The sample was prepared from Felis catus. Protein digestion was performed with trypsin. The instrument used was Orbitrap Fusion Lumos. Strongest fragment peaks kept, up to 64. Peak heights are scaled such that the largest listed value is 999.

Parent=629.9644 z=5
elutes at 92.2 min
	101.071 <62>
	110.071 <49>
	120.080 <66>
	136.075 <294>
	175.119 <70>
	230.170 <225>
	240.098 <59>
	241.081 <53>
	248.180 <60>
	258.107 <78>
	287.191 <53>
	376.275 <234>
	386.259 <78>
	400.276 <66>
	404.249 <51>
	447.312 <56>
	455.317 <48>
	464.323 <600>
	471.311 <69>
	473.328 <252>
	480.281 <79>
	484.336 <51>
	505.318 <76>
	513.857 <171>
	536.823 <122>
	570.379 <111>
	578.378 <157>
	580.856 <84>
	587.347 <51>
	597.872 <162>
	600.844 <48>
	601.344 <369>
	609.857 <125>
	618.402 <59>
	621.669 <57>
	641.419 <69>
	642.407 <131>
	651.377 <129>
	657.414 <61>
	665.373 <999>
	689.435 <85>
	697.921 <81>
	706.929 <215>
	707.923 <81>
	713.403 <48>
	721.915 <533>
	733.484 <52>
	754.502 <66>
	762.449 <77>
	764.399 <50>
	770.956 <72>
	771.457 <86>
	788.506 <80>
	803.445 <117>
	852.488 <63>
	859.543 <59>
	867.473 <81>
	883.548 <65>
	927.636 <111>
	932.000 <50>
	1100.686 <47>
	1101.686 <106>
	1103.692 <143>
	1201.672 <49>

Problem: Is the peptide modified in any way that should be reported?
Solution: Yes. To be listed: a TMT 6/10/11-plex tag on the N-terminus, a TMT 6/10/11-plex tag on K1, a TMT 6/10/11-plex tag on K16 and a TMT 6/10/11-plex tag on K18.

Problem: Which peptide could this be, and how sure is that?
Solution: (tmt)-K(tmt)NEELEQLYQEQEVPK(tmt)PK(tmt)
Estimated probability: 99%
Alternatives: none found

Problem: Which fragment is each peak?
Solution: 101.071 [immonium Q], 136.075 [immonium Y], 230.170 [cleaved tag], 240.098 [internal EQ-H2O], 258.107 [internal EQ], 376.275 [y1], 455.317 [y2-H2O], 464.323 [y4²⁺], 473.328 [y2], 480.281 [b4²⁺], 513.857 [y5²⁺], 536.823 [b5²⁺], 578.378 [y6²⁺], 601.344 [b6²⁺], 642.407 [y7²⁺], 665.373 [b7²⁺], 697.921 [y8-H2O²⁺], 706.929 [y8²⁺], 713.403 [b8-NH3²⁺], 721.915 [b8²⁺], 762.449 [y9-NH3²⁺], 770.956 [y9²⁺], 771.457 [y9²⁺ isotope], 803.445 [b9²⁺], 852.488 [y10²⁺], 867.473 [b10²⁺], 927.636 [y4], 932.000 [b11²⁺], 1201.672 [b6]
Probably co-isolated: (tmt)-GLAVALEK(tmt), charge 2, m/z 629.91; its peaks: 400.276 [b2], 471.311 [b3], 505.318 [y2], 570.379 [b4], 618.402 [y3], 641.419 [b5], 689.435 [y4], 754.502 [b6], 788.506 [y5], 859.543 [y6], 883.548 [b7]